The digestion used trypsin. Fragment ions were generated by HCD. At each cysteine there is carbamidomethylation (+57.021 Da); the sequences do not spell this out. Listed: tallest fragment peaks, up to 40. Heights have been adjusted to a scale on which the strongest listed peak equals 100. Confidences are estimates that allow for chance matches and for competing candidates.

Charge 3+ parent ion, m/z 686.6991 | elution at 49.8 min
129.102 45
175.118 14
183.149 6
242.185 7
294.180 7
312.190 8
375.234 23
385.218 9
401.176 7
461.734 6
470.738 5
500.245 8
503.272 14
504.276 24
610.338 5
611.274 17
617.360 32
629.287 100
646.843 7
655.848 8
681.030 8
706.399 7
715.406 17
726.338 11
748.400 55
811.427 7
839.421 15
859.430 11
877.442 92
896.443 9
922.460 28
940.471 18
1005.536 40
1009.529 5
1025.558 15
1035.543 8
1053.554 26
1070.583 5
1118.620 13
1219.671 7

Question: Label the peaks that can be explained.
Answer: y(1)+ = 175.118, y(3)+ = 375.234, y(4)+ = 504.276, y(5)+ = 617.360, y(6)+ = 748.400, y(7)+ = 877.442, y(8)+ = 1005.536, y(8)++ = 503.272, y(9)+ = 1118.620, y(10)+ = 1219.671, y(10)++ = 610.338, y(12)++ = 715.406, b(3)+ = 401.176, b(5)+ = 629.287, b(6)+ = 726.338, b(7)+ = 839.421, b(8)+ = 940.471, b(8)++ = 470.738, b(9)+ = 1053.554, b(11)++ = 655.848, y(7)-H2O+ = 859.430, y(12)-H2O++ = 706.399, b(5)-H2O+ = 611.274, b(8)-H2O+ = 922.460, b(8)-H2O++ = 461.734, b(9)-H2O+ = 1035.543, b(11)-H2O++ = 646.843, a(7)+ = 811.427, a(9)+ = 1025.558, parent-NH3+++ = 681.030, internal LK = 242.185, internal PLT-H2O = 294.180, internal PLT = 312.190, internal DRI = 385.218, internal DRID = 500.245

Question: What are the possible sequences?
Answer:
1) EDRIDPLTLKEMLESIR (0.99)